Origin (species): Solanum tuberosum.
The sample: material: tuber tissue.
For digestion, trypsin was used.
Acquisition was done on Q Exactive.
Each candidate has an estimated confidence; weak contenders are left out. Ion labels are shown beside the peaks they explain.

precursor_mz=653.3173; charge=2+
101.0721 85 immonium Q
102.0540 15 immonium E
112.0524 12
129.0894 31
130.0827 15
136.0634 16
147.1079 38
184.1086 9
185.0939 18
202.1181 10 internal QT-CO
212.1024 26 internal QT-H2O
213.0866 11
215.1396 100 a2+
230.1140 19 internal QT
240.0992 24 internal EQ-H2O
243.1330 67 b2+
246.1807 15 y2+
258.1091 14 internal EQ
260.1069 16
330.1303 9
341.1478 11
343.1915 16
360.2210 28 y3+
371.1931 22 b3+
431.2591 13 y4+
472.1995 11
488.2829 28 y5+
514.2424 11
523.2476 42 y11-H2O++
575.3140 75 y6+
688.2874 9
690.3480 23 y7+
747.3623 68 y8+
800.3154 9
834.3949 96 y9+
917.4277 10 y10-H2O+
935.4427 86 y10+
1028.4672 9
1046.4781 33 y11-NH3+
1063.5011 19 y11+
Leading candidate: LEQTSGDSGANVK (99%)
Modifications: none
Formula: C52H88N16O23
Calculated mass: 1304.6208 Da
Intensity explained: 79%
Bonds covered: 10 of 12
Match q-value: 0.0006